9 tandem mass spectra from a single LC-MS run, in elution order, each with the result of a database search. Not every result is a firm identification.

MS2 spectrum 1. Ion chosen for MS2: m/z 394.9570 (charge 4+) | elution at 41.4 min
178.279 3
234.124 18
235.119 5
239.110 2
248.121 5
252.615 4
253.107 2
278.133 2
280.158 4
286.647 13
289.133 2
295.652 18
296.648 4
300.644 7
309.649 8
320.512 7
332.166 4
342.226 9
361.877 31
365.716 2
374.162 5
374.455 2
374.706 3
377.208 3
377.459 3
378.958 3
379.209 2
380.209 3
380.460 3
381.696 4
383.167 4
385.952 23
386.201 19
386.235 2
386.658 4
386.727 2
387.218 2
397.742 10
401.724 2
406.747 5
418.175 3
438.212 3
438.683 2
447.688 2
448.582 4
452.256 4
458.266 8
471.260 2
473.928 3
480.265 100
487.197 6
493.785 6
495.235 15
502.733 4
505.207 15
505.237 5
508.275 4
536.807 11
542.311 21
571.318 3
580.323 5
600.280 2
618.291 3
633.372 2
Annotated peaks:
253.107: b4^2+
289.133: b2
300.644: b5-H2O^2+
309.649: b5^2+
320.512: y8^3+
342.226: y6^2+
374.162: b6-H2O^2+
378.958: precursor-CH4SO^4+
379.209: precursor-CH4SO^4+ iso1
383.167: b6^2+
387.218: y10^3+
397.742: y7-H2O^2+
406.747: y7^2+
418.175: b3
438.683: b7-H2O^2+
447.688: b7^2+
471.260: y8-H2O^2+
480.265: y8^2+
487.197: b4-H2O
505.207: b4
536.807: y9^2+
571.318: y10-H2O^2+
580.323: y10^2+
600.280: b5-H2O
618.291: b5
Candidate: KC(cam)ESIM(ox)EPKPTLK (confidence 99%)
Calculated mass: 1575.8001 Da
Cleavages seen: 6 of 12
Source protein: P2X purinoceptor 7 (P2rx7, Q9Z1M0)

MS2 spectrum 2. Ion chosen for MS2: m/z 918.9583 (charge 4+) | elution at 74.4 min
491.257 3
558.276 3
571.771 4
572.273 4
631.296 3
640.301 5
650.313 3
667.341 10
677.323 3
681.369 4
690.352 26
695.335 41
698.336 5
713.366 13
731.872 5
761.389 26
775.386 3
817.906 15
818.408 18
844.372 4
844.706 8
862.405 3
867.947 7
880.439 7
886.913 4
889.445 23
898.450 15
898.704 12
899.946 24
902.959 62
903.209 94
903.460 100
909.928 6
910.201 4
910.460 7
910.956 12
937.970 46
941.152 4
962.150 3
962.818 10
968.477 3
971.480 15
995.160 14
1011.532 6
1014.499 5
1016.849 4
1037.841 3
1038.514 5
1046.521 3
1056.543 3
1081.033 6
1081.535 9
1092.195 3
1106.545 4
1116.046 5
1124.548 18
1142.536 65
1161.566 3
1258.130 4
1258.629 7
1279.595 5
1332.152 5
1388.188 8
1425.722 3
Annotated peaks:
491.257: y4
690.352: y7
731.872: b14^2+
761.389: y8
775.386: b15^2+
867.947: y18-CH4SO^2+
880.439: y9-H2O
898.450: y9
899.946: y18^2+
902.959: precursor-CH4SO^4+
903.209: precursor-CH4SO^4+ iso1
903.460: precursor-CH4SO^4+ iso2
937.970: b18^2+
968.477: b9
971.480: b28^3+
995.160: b29^3+
1011.532: y10
1037.841: b31^3+
1081.033: b21^2+
1081.535: b21^2+ iso1
1092.195: y33^3+
1116.046: b22-NH3^2+
1124.548: b22^2+
1258.130: b25^2+
1258.629: b25^2+ iso1
1388.188: b27^2+
1425.722: y14
Candidate: RLEAENGPTPSPGRSPLDSQASPGLM(ox)LHAGAATSQR (confidence 90%)
Calculated mass: 3671.8074 Da
Cleavages seen: 14 of 35
Source protein: 3',5'-cyclic-AMP phosphodiesterase 4A (Pde4a, O89084)

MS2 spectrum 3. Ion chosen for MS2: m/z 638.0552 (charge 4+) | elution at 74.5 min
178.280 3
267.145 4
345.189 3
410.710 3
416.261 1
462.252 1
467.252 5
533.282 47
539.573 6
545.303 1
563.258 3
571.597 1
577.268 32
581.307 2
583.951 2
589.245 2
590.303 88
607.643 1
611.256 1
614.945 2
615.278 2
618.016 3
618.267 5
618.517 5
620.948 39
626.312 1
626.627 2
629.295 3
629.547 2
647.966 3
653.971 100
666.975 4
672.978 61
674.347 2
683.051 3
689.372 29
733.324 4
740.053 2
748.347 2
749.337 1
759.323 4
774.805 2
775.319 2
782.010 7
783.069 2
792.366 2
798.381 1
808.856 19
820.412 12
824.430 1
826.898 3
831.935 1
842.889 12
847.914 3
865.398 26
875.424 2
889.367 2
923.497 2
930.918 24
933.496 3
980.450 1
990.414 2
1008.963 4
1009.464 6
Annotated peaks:
267.145: y4^2+
345.189: y6^2+
410.710: y7^2+
467.252: y8^2+
533.282: y4
539.573: b16^3+
577.268: b17^3+
590.303: y5
620.948: b18^3+
653.971: b19^3+
672.978: b20^3+
689.372: y6
759.323: b15^2+
792.366: b23^3+
808.856: b16^2+
820.412: y7
865.398: b17^2+
930.918: b18^2+
933.496: y8
980.450: b19^2+
1008.963: b20^2+
1009.464: b20^2+ iso1
Candidate: NTHC(cam)SRPSGTSTSSGVLMVGPNFR (confidence 90%)
Calculated mass: 2548.1911 Da
Cleavages seen: 7 of 23
Source protein: Casein kinase I isoform gamma-1 (Csnk1g1, Q8BTH8)

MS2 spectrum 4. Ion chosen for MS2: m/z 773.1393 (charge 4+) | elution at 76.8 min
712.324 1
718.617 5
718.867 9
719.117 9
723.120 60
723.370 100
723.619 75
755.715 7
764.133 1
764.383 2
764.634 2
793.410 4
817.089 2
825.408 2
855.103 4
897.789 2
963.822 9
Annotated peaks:
712.324: b7
723.120: y28^4+
723.370: y21^3+
755.715: y22^3+
793.410: y23^3+
817.089: y24^3+
825.408: b8
855.103: y25^3+
897.789: y26^3+
963.822: y28^3+
Candidate: AEPTQNALPFPHSAGDRTQALSHASSAISK (confidence 60%)

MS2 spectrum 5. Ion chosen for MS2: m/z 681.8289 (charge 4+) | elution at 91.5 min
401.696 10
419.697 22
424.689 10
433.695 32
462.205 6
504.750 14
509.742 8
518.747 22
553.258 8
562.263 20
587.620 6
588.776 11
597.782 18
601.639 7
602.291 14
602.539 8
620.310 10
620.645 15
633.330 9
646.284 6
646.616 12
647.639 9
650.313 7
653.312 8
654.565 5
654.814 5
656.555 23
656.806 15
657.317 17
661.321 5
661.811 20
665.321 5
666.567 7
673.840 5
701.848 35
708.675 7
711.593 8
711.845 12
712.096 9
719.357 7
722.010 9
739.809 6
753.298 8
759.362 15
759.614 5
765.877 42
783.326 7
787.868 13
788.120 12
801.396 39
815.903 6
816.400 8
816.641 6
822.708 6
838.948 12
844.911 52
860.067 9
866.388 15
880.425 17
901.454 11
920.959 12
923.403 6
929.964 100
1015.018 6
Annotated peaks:
424.689: b8-H2O^2+
433.695: b8^2+
462.205: b9^2+
509.742: b10-H2O^2+
518.747: b10^2+
553.258: b11-H2O^2+
562.263: b11^2+
588.776: b12-H2O^2+
597.782: b12^2+
602.291: y5
620.310: y17^3+
620.645: y17^3+ iso1
661.811: b13^2+
701.848: y12^2+
753.298: b7
765.877: y13^2+
787.868: b16-H2O^2+
801.396: y14^2+
844.911: y15^2+
860.067: b24^3+
866.388: b8
901.454: y16^2+
920.959: y17-H2O^2+
923.403: b9
929.964: y17^2+
1015.018: y19^2+
Candidate: GRDGYM(ox)GIGLSAQGVNM(ox)NRLPGWDK (confidence 90%)
Calculated mass: 2723.2908 Da
Cleavages seen: 10 of 24

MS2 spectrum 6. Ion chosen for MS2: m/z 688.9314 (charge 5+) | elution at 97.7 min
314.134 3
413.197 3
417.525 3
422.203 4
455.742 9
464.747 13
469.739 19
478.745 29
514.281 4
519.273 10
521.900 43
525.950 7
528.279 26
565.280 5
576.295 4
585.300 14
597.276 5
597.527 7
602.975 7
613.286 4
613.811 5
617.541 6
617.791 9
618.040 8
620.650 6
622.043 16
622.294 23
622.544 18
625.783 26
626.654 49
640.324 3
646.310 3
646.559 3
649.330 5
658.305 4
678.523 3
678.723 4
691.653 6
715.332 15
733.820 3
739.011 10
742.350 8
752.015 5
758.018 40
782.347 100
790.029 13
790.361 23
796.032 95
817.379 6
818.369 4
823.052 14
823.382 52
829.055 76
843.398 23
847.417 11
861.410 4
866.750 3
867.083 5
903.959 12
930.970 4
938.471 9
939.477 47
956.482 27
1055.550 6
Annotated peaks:
314.134: internal PTD
413.197: b8-H2O^2+
417.525: y10^3+
422.203: b8^2+
469.739: b9-H2O^2+
478.745: b9^2+
519.273: b10-H2O^2+
521.900: y13^3+
528.279: b10^2+
565.280: b17^3+
576.295: b11-H2O^2+
585.300: b11^2+
602.975: b18^3+
613.811: b12^2+
625.783: y10^2+
626.654: b19^3+
640.324: b13-H2O^2+
649.330: b13^2+
691.653: y18^3+
715.332: y19^3+
733.820: y12^2+
739.011: y20^3+
742.350: b7
758.018: y21^3+
782.347: y13^2+
796.032: y22^3+
829.055: y23^3+
843.398: b8
847.417: b17^2+
866.750: y24^3+
867.083: y24^3+ iso1
903.959: b18^2+
930.970: b19-NH3^2+
938.471: b9-H2O
939.477: b19^2+
956.482: b9
1055.550: b10
Candidate: FSHLAADTIVNGAATSHLAPTDPADRLM(ox)DTC(cam)R (confidence 90%)
Calculated mass: 3439.6249 Da
Cleavages seen: 13 of 31
Source protein: Huntingtin-interacting protein 1-related protein (Hip1r, Q9JKY5)

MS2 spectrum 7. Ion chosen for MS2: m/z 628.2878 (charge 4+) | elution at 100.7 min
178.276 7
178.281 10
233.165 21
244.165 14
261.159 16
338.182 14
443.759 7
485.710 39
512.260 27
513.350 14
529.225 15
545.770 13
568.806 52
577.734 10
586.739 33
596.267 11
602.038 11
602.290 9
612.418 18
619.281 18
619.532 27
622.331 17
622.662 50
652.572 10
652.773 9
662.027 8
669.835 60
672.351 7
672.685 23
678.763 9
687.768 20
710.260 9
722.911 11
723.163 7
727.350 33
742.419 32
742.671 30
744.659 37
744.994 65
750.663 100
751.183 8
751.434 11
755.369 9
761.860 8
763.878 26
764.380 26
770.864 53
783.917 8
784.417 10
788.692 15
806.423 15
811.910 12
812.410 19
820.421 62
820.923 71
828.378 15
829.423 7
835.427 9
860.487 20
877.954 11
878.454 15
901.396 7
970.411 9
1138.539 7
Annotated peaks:
233.165: a2
261.159: b2
338.182: y2
485.710: b7^2+
529.225: b8^2+
568.806: y9^2+
577.734: b9-H2O^2+
586.739: b9^2+
596.267: y4
669.835: y11^2+
678.763: b11-H2O^2+
687.768: b11^2+
727.350: y12^2+
750.663: y18^3+
761.860: y13-H2O^2+
770.864: y13^2+
828.378: y14^2+
901.396: b15^2+
970.411: b7
Candidate: FLFHM(ox)YDSDSDGRITLEEYR (confidence 90%)
Calculated mass: 2509.1220 Da
Cleavages seen: 9 of 19
Source protein: Calcineurin B homologous protein 3 (Tesc, Q9JKL5)

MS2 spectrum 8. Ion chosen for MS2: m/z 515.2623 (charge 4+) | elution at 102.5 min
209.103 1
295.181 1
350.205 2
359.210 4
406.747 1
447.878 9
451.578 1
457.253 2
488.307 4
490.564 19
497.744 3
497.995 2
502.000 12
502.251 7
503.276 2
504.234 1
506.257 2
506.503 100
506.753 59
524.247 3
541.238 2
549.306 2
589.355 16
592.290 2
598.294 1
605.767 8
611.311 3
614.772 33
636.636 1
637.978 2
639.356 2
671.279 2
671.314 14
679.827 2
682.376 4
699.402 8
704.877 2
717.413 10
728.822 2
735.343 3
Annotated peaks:
209.103: b2
295.181: y5^2+
350.205: y6-H2O^2+
359.210: y6^2+
406.747: y7-H2O^2+
447.878: b12^3+
488.307: y4
490.564: b13^3+
524.247: b14^3+
541.238: b10^2+
589.355: y5
605.767: b11-H2O^2+
614.772: b11^2+
637.978: b17^3+
671.279: b6
671.314: b12^2+
699.402: y6-H2O
717.413: y6
735.343: b13^2+
Candidate: AHGFEETHATFLQTDLLK (confidence 90%)
Calculated mass: 2057.0218 Da
Cleavages seen: 8 of 17
Source protein: Zinc finger ZZ-type and EF-hand domain-containing protein 1 (Zzef1, Q5SSH7)

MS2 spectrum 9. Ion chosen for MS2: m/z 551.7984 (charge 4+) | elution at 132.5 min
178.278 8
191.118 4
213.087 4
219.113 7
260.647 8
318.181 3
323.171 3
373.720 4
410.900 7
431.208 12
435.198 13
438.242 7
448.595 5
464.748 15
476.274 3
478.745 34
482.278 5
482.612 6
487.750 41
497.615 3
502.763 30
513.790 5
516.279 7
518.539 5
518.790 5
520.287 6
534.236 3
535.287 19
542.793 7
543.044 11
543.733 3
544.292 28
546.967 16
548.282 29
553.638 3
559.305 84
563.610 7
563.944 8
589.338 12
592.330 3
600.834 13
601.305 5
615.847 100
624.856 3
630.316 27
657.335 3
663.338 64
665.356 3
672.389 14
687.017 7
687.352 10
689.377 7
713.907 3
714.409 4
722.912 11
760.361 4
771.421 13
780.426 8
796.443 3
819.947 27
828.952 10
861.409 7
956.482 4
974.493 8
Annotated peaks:
213.087: internal PD
323.171: b5^2+
373.720: y6^2+
410.900: y10^3+
431.208: b7^2+
435.198: b3
438.242: y7^2+
448.595: y11^3+
478.745: b8-H2O^2+
482.278: y12^3+
482.612: y12^3+ iso1
487.750: b8^2+
502.763: y8^2+
520.287: a4
535.287: b9-H2O^2+
544.292: b9^2+
548.282: b4
559.305: y9^2+
600.834: b10^2+
615.847: y10^2+
665.356: b11^2+
672.389: y11^2+
713.907: y12-H2O^2+
714.409: y12-H2O^2+ iso1
722.912: y12^2+
760.361: b6
771.421: y13-H2O^2+
780.426: y13^2+
819.947: y14-H2O^2+
828.952: y14^2+
861.409: b7
956.482: b8-H2O
974.493: b8
Candidate: DRYLPDTLLLEEC(cam)GLLRK (confidence 99%)
Calculated mass: 2203.1671 Da
Cleavages seen: 10 of 17
Source protein: Catechol O-methyltransferase (Comt, O88587)

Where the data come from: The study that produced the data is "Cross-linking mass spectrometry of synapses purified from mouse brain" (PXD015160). The analysed material came from Mus musculus. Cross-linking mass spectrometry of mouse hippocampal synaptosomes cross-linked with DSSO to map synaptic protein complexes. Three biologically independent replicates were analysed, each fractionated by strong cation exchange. Conditions of this sample: material: hippocampal synaptosomes; treatment: DSSO cross-linking. Enzyme: trypsin. Measured on LTQ Orbitrap (CID).